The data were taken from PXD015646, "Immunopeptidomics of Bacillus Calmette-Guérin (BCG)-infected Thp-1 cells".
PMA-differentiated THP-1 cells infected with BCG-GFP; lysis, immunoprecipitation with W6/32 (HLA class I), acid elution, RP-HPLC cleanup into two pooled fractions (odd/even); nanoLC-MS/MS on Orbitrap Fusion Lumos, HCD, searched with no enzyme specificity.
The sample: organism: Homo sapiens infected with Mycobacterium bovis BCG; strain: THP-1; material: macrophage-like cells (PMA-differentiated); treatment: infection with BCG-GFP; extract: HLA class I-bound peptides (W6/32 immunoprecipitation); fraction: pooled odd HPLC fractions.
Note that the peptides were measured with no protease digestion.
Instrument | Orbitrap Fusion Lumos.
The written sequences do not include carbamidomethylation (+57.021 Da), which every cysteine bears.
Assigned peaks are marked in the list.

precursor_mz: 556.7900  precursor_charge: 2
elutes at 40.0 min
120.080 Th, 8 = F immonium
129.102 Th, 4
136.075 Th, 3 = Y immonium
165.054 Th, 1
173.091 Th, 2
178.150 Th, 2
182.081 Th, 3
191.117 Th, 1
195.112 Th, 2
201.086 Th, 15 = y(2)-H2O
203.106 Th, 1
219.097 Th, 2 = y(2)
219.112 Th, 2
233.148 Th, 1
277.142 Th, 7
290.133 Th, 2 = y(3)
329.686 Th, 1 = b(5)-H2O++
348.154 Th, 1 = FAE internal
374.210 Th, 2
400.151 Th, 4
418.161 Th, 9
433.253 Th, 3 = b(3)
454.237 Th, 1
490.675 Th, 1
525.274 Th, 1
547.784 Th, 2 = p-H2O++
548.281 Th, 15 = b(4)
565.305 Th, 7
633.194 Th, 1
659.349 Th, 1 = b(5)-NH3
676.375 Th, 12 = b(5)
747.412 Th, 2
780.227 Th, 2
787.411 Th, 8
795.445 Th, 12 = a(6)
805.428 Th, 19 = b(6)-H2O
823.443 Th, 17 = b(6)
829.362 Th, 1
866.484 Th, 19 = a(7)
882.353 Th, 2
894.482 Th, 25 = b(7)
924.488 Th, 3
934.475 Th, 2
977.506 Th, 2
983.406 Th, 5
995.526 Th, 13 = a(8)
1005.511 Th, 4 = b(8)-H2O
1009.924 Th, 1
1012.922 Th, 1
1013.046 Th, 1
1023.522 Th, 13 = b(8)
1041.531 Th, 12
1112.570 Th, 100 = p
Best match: RLYDKFAEA, probability 99%
Chemical formula: C51H77N13O15; Precursor mass error: -0.7 ppm; Explained intensity: 74%; Bond coverage: 6 of 8; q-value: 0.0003; Protein: Rho GTPase-activating protein 30 (ARHGAP30, Q7Z6I6); Precursor neutral mass: 1111.565 Da